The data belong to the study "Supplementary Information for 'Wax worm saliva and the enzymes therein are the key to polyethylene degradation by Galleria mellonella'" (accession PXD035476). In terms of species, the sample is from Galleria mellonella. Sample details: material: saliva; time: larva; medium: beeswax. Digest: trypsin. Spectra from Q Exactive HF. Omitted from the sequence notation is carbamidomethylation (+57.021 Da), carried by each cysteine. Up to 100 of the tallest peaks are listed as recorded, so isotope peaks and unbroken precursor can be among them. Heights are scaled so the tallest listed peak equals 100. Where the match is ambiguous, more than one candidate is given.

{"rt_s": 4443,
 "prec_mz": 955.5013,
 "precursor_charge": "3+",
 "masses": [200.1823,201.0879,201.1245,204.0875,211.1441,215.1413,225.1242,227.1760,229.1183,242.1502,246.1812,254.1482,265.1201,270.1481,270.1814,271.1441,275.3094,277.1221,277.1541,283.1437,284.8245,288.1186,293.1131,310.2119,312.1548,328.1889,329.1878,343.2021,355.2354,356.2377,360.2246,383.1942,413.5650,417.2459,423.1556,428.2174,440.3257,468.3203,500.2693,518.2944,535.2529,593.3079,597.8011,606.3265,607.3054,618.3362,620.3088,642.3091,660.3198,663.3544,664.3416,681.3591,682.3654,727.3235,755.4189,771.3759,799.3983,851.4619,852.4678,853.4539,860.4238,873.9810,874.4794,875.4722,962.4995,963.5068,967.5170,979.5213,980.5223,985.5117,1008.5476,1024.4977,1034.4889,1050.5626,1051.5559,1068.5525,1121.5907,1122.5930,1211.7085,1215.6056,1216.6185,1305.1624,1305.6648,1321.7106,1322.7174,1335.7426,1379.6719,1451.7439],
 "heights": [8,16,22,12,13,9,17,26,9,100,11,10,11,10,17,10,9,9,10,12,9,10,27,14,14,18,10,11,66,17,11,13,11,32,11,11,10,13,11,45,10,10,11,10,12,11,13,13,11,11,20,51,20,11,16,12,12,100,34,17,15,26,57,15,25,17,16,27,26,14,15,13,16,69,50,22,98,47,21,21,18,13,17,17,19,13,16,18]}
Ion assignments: {"246.1812": "y2+", "360.2246": "y3+", "417.2459": "y4+", "518.2944": "y5+", "681.3591": "y6+", "851.4619": "y8+", "979.5213": "y9+", "1050.5626": "y10+", "1121.5907": "y11+", "1321.7106": "y13+", "242.1502": "b2+", "355.2354": "b3+", "468.3203": "b4+", "985.5117": "b9+", "343.2021": "y3-NH3+", "962.4995": "y9-NH3+", "225.1242": "b2-NH3+", "967.5170": "b9-H2O+", "440.3257": "a4+", "201.0879": "int EA", "201.1245": "int LS", "227.1760": "int IL", "265.1201": "int YT", "277.1541": "int LY", "288.1186": "int SEA", "356.2377": "b3+ 13C", "682.3654": "y6+ 13C", "852.4678": "y8+ 13C", "963.5068": "y9-NH3+ 13C", "980.5223": "y9+ 13C", "1122.5930": "y11+ 13C", "1322.7174": "y13+ 13C"}
What it could be:
  LQILSEAETGTSLAESIAAQGLYTGNVK (confidence 99%)
PTMs: none
Chemical formula: C124H206N32O45
Theoretical neutral mass: 2863.4815 Da
Precursor mass error: +0.2 ppm
Backbone bonds with an ion: 14 of 27
Organism: Galleria mellonella
Observed mass: 2863.482 Da